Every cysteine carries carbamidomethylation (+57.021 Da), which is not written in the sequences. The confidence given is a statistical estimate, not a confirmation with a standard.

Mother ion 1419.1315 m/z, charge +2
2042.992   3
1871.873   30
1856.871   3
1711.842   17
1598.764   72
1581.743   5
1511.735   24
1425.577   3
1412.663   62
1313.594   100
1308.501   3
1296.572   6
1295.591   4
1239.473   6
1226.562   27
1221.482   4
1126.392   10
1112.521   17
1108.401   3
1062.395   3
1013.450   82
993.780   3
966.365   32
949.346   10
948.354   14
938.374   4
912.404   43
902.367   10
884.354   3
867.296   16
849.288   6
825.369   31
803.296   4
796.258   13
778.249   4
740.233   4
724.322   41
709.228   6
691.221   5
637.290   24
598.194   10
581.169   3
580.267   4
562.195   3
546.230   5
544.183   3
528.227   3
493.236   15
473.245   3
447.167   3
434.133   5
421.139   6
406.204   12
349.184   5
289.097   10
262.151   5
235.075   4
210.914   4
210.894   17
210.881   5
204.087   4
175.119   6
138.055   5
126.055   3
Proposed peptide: M(ox)SGECQSAVCISVVSNVTSTSGSSGSSR [very likely, 90%]
PTMs: oxidation on M1; Calculated monoisotopic mass: 2836.2273 Da; Precursor mass error: +7.4 ppm; Explained intensity: 90%; Bond coverage: 25 of 27; Protein match: Keratin, type II cytoskeletal 2 oral (KRT76, Q01546); Residues: 496-523; Taxon: Homo sapiens; Observed mass: 2836.248 Da; Stretches of unproven order: M1-S2, G3-E4
Ions assigned:
- 175.119: y1
- 235.075: b2
- 262.151: y2
- 289.097: int(CQ)
- 349.184: y3
- 406.204: y4
- 421.139: b4
- 434.133: int(SGEC)
- 447.167: int(CQSA)
- 493.236: y5
- 580.267: y6
- 581.169: b5
- 637.290: y7
- 691.221: b6-18
- 709.228: b6
- 724.322: y8
- 778.249: b7-18
- 796.258: b7
- 803.296: b8-64
- 825.369: y9
- 849.288: b8-18
- 867.296: b8
- 902.367: b9-64
- 912.404: y10
- 938.374: a9
- 948.354: b9-18
- 949.346: b9-17
- 966.365: b9
- 1013.450: y11
- 1062.395: b10-64
- 1112.521: y12
- 1126.392: b10
- 1226.562: y13
- 1239.473: b11
- 1295.591: y14-18
- 1296.572: y14-17
- 1308.501: b12-18
- 1313.594: y14
- 1412.663: y15
- 1425.577: b13
- 1511.735: y16
- 1581.743: y17-17
- 1598.764: y17
- 1711.842: y18
- 1871.873: y19

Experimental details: Sample from Homo sapiens. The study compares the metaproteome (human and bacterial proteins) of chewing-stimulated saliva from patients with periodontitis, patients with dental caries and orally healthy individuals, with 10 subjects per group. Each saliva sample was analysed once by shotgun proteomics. The sample: material: stimulated saliva; extract: LysC and trypsin digest; method: nano-LC C18 reversed phase, Q Exactive HF, top12 DDA HCD. The protease here was trypsin. Fragmented by HCD.